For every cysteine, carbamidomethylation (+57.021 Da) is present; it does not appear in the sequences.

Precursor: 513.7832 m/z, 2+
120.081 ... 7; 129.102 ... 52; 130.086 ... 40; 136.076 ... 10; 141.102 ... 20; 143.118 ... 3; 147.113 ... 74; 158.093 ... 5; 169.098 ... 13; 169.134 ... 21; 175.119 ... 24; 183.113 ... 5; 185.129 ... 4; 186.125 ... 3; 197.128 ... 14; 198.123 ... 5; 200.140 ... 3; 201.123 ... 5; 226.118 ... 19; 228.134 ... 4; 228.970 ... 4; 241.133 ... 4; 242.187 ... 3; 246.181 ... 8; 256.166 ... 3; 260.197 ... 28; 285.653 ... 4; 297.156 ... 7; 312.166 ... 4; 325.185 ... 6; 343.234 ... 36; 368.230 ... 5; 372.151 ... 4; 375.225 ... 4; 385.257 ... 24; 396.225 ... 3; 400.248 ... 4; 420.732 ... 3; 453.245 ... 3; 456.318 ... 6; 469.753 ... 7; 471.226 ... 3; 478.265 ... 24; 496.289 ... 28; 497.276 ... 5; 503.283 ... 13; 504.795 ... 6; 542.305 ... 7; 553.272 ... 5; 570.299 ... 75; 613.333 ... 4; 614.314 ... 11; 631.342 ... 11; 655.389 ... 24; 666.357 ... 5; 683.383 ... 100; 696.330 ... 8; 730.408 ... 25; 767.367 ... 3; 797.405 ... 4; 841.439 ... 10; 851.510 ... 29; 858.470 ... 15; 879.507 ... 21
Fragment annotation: y1+ +K at 147.113, y2+ +L at 260.197, y3+ +D at 375.225, y5+ +GA at 503.283, y6+ +Q at 631.342, y7+ +V at 730.408, y8+ +Q at 858.470, y9++ +P at 478.265, b2+ +AP at 169.098, b3+ +Q at 297.156, b4+ +V at 396.225, b8+ at 767.367, y1-H2O+ at 129.102, y1-NH3+ at 130.086, y2-H2O+ at 242.187, y6-H2O+ at 613.333, y6-NH3+ at 614.314, y8-NH3+ at 841.439, y8-H2O++ at 420.732, y9-NH3++ at 469.753, a2+ at 141.102, a4+ at 368.230, int(PQV) at 325.185, int(QGAD) at 372.151, int(PQVQ) at 453.245
Top candidate: APQVQGADLK (prob. 99%)
PTMs: none | Calculated mass: 1025.5506 Da | Backbone bonds with an ion: 8 of 9 | Order not fixed by the main ion series: G6-A7

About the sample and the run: Recorded for this sample: organism: Metallosphaera javensis; material: whole cells; treatment: none (host monoculture). Proteins were cut into peptides with trypsin. Mass spectrometer: Orbitrap Exploris 480. Fragmentation method: HCD.